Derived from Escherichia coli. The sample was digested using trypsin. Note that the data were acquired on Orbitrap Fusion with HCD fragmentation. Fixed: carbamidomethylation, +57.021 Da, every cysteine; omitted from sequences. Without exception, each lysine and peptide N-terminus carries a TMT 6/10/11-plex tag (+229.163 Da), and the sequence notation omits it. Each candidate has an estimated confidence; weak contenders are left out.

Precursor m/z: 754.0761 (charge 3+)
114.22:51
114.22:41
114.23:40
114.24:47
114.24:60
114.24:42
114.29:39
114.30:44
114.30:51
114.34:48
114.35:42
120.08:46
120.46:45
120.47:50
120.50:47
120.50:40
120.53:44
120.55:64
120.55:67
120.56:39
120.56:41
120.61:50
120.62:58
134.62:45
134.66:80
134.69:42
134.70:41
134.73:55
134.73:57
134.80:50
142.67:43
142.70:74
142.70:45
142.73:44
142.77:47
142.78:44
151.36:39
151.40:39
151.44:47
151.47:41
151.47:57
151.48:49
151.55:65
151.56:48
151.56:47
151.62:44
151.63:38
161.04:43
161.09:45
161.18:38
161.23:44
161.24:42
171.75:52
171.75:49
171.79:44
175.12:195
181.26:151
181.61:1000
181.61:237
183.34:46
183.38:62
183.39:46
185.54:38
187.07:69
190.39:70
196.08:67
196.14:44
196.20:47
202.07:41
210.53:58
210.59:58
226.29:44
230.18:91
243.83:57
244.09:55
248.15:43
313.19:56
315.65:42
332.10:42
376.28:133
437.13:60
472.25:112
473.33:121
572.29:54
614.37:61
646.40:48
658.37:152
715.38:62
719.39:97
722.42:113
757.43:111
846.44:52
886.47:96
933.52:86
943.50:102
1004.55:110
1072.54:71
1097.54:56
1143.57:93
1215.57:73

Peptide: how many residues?
Residue count: 19.

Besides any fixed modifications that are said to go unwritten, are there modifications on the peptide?
Negative.

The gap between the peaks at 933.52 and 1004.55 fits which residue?
The spacing comes out at 71.03. That corresponds to alanine (A), residue mass 71.04.

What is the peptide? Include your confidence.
{"IAEDVEGEALATLVVNTMR": 0.99}

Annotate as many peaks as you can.
175.12 -> y(1), 658.37 -> b(4), 719.39 -> y(6), 757.43 -> b(5), 886.47 -> b(6), 933.52 -> y(8), 943.50 -> b(7), 1004.55 -> y(9), 1072.54 -> b(8), 1143.57 -> b(9)